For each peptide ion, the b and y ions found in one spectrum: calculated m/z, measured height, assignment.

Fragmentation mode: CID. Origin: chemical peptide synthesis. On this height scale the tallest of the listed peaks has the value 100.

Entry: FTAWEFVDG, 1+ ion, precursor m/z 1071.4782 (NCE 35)
506.240[3] "b(4)";
566.246[4] "y(5)";
635.282[18] "b(5)";
752.325[17] "y(6)";
782.351[38] "b(6)";
823.362[4] "y(7)";
881.419[100] "b(7)";
924.410[3] "y(8)";
996.446[91] "b(8)"

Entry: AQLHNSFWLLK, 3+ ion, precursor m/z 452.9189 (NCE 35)
200.103[9] "b(2)";
260.197[2] "y(2)";
280.184[3] "y(4)^2";
326.164[1] "b(6)^2";
373.281[6] "y(3)";
399.698[5] "b(7)^2";
492.738[2] "b(8)^2";
522.785[4] "y(8)^2";
549.280[3] "b(9)^2";
559.360[18] "y(4)";
579.327[100] "y(9)^2";
605.822[2] "b(10)^2";
643.356[4] "y(10)^2";
706.429[3] "y(5)";
798.389[1] "b(7)";
907.504[2] "y(7)"

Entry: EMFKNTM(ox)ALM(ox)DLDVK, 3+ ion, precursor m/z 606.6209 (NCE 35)
246.181[13] "y(2)";
261.090[4] "b(2)";
325.652[2] "b(5)^2";
361.208[13] "y(3)";
368.681[7] "y(6)^2";
376.176[2] "b(6)^2";
408.159[1] "b(3)";
425.223[16] "y(7)^2";
449.694[4] "b(7)^2";
460.742[23] "y(8)^2";
474.292[8] "y(4)";
485.212[9] "b(8)^2";
534.259[17] "y(9)^2";
536.254[11] "b(4)";
541.754[19] "b(9)^2";
584.783[40] "y(10)^2";
589.319[53] "y(5)";
615.272[2] "b(10)^2";
641.805[12] "y(11)^2";
650.297[13] "b(5)";
672.785[5] "b(11)^2";
705.852[13] "y(12)^2";
729.327[7] "b(12)^2";
736.355[100] "y(6)";
751.344[7] "b(6)";
779.386[23] "y(13)^2";
786.841[12] "b(13)^2";
836.375[14] "b(14)^2";
844.906[6] "y(14)^2";
849.439[18] "y(7)";
898.380[3] "b(7)";
920.476[22] "y(8)";
969.417[5] "b(8)";
1067.511[1] "y(9)";
1082.501[3] "b(9)"

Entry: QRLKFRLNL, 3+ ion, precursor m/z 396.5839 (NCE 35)
132.102[8] "y(1)";
285.167[4] "b(2)";
331.703[2] "y(5)^2";
337.211[4] "b(5)^2";
359.229[100] "y(3)";
398.251[2] "b(3)";
415.261[8] "b(6)^2";
452.292[6] "y(7)^2";
471.803[8] "b(7)^2";
515.330[9] "y(4)";
526.346[8] "b(4)";
528.825[66] "b(8)^2";
662.398[17] "y(5)"

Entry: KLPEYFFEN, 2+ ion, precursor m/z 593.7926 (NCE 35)
234.644[2] "b(4)^2";
242.186[44] "b(2)";
262.103[23] "y(2)";
339.239[4] "b(3)";
389.710[1] "b(6)^2";
409.172[49] "y(3)";
463.245[8] "b(7)^2";
468.282[42] "b(4)";
527.766[21] "b(8)^2";
556.240[100] "y(4)";
631.345[94] "b(5)";
719.304[32] "y(5)";
778.413[62] "b(6)";
848.346[7] "y(6)";
925.482[54] "b(7)";
945.399[91] "y(7)";
1054.524[100] "b(8)";
1058.483[6] "y(8)"

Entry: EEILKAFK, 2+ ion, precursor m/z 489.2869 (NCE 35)
259.092[67] "b(2)";
360.244[67] "y(6)^2";
365.218[67] "y(3)";
416.234[33] "b(7)^2";
424.766[67] "y(7)^2";
606.397[67] "y(5)";
719.481[100] "y(6)";
831.461[33] "b(7)"

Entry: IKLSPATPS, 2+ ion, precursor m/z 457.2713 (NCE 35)
203.103[75] "y(2)";
242.186[14] "b(2)";
270.181[4] "b(5)^2";
304.150[9] "y(3)";
355.270[6] "b(3)";
356.224[4] "b(7)^2";
375.187[3] "y(4)";
400.729[4] "y(8)^2";
404.750[24] "b(8)^2";
442.302[57] "b(4)";
472.240[51] "y(5)";
539.355[2] "b(5)";
559.272[9] "y(6)";
610.392[11] "b(6)";
672.356[21] "y(7)";
711.440[100] "b(7)";
800.451[3] "y(8)";
808.493[2] "b(8)"

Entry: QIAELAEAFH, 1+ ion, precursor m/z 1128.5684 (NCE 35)
374.182[11] "y(3)";
442.230[5] "b(4)";
503.225[13] "y(4)";
555.314[7] "b(5)";
574.262[17] "y(5)";
626.351[8] "b(6)";
687.346[24] "y(6)";
755.393[25] "b(7)";
816.389[20] "y(7)";
826.430[61] "b(8)";
887.426[23] "y(8)";
973.499[100] "b(9)";
1000.510[4] "y(9)"

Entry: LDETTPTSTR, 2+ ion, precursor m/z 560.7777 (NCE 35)
175.119[5] "y(1)";
229.118[36] "b(2)";
276.167[14] "y(2)";
281.153[10] "y(5)^2";
331.677[5] "y(6)^2";
358.161[26] "b(3)";
363.199[14] "y(3)";
446.722[19] "y(8)^2";
459.209[38] "b(4)";
464.246[21] "y(4)";
504.236[2] "y(9)^2";
657.309[5] "b(6)";
662.347[100] "y(6)";
758.357[14] "b(7)";
763.394[69] "y(7)";
845.389[10] "b(8)";
892.437[67] "y(8)";
1007.464[10] "y(9)"

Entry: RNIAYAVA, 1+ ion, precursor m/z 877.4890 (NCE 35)
271.151[2] "b(2)";
384.235[1] "b(3)";
423.224[1] "y(4)";
455.272[8] "b(4)";
618.336[11] "b(5)";
689.373[33] "b(6)";
788.441[100] "b(7)"